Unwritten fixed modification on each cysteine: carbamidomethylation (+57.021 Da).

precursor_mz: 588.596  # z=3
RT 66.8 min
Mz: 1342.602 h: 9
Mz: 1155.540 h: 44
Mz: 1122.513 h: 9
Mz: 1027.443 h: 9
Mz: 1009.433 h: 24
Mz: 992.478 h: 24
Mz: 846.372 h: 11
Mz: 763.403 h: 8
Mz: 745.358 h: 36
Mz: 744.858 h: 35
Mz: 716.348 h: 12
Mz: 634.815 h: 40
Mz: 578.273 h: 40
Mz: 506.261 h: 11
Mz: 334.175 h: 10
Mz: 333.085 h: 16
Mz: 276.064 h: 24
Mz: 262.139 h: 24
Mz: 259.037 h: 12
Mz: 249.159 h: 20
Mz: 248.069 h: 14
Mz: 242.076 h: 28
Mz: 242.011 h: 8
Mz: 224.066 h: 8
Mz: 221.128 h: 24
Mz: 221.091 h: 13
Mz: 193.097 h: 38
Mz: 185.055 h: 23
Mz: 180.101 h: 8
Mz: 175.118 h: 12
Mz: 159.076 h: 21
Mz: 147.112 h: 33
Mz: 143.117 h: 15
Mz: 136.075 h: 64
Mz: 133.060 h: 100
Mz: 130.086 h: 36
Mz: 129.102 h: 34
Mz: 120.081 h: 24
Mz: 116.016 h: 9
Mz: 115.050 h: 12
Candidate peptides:
* DCGYIYNDRTPFDK (almost certain, 99%)
Modifications: only the fixed ones | Calculated monoisotopic mass: 1762.7621 Da | Intensity explained: 62% | Observed mass: 1762.766 Da | Order not fixed by the main ion series: D1-C2, N7-D8, R9-T10, P11-F12
Assignments: 120.081 [immonium F], 129.102 [y1-18], 130.086 [y1-17], 136.075 [immonium Y], 147.112 [y1], 193.097 [int GY-28], 221.091 [int GY], 248.069 [a2], 262.139 [y2], 276.064 [b2], 333.085 [b3], 334.175 [int GYI], 506.261 [y4], 578.273 [y9^2], 634.815 [y10^2], 716.348 [y11^2], 744.858 [y12^2], 745.358 [y12^2 isotope], 763.403 [y6], 992.478 [y8], 1155.540 [y9]

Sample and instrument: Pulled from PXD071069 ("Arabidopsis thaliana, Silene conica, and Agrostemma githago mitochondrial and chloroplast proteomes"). Conditions of this sample: organism: Arabidopsis thaliana; strain: Col-0; material: purified chloroplasts from rosette leaves; time: about 9 weeks after sowing; medium: potting mix, short day (10 h light); extract: PreOmics iST lysis, S-trap tryptic digest. The digesting enzyme was trypsin. Note that the data were acquired on Q Exactive HF with HCD fragmentation.